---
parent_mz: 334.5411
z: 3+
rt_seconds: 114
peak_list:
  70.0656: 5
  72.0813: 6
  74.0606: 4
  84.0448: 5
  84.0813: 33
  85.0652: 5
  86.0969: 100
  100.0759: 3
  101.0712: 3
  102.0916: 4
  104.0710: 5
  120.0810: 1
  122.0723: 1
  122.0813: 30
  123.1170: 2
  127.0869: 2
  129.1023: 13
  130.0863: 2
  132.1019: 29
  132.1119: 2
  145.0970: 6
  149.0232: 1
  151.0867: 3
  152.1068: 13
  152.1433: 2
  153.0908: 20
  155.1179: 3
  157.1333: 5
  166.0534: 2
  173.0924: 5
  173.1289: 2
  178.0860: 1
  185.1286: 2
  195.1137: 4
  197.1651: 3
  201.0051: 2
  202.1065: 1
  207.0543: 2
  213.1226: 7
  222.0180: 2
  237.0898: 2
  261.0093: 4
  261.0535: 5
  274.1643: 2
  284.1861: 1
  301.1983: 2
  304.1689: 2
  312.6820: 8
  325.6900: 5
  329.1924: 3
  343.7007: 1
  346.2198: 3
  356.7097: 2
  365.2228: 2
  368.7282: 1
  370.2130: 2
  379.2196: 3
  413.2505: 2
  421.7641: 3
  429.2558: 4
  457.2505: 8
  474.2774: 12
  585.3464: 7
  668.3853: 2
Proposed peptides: {"RTAQKTALL": "99%"}
Molecular formula: C43H80N14O13
Error: -1.5 ppm
Organism: Homo sapiens
Precursor neutral mass: 1000.601 Da
Order not shown by the fragments: R1-A3
Fragment assignments:
| m/z | ion |
|---|---|
| 86.0969 | L/I immonium |
| 84.0813 | K-NH3 immonium |
| 132.1019 | y1 |
| 457.2505 | b4 |
| 585.3464 | b5 |
| 84.0448 | Q-NH3 immonium |
| 74.0606 | T immonium |
| 429.2558 | a4 |
| 329.1924 | b3 |
| 379.2196 | b7(2+) |
| 101.0712 | Q immonium |
| 370.2130 | b7-H2O(2+) |
| 668.3853 | b6-H2O |
| 301.1983 | a3 |
| 343.7007 | b6(2+) |

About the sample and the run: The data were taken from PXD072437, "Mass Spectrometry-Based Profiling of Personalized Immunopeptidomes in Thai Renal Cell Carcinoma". Source organism: Homo sapiens. No protease was used to prepare these peptides. MS/MS acquired on Q Exactive HF.